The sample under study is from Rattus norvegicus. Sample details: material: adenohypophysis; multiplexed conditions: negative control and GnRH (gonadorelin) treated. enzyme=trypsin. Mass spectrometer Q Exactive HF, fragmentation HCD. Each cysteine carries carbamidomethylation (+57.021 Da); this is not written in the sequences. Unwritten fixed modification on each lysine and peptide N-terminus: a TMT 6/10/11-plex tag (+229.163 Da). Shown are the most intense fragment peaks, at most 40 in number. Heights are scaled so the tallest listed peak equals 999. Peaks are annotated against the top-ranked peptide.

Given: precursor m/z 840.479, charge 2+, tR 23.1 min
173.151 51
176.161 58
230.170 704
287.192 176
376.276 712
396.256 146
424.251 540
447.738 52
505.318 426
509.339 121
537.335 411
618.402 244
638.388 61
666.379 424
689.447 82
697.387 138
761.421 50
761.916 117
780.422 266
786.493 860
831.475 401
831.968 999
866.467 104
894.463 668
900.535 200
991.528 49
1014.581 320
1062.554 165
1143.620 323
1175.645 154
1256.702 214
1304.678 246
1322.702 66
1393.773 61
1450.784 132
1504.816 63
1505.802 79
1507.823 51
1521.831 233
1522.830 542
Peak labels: 376.276 = y1, 505.318 = y2, 618.402 = y3, 689.447 = y4, 786.493 = y5, 900.535 = y6, 1014.581 = y7, 1143.620 = y8, 1256.702 = y9, 1393.773 = y10, 697.387 = y10(2+), 287.192 = b1, 424.251 = b2, 537.335 = b3, 666.379 = b4, 780.422 = b5, 894.463 = b6, 447.738 = b6(2+), 1062.554 = b8, 1175.645 = b9, 1304.678 = b10, 396.256 = a2, 509.339 = a3, 638.388 = a4, 866.467 = a6, 831.475 = p-18(2+), 831.968 = p-17(2+), 230.170 = intact tag
Candidates: {"GHLENNPALEK": "very high"}
Mods: only the fixed ones
Elemental formula: C68[13C]8H124N18[15N]2O22
Calculated monoisotopic mass: 1678.9408 Da
Matched intensity: 86%
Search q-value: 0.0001
Protein: Large ribosomal subunit protein uL10 (Rplp0, P19945)
Protein's organism: Rattus norvegicus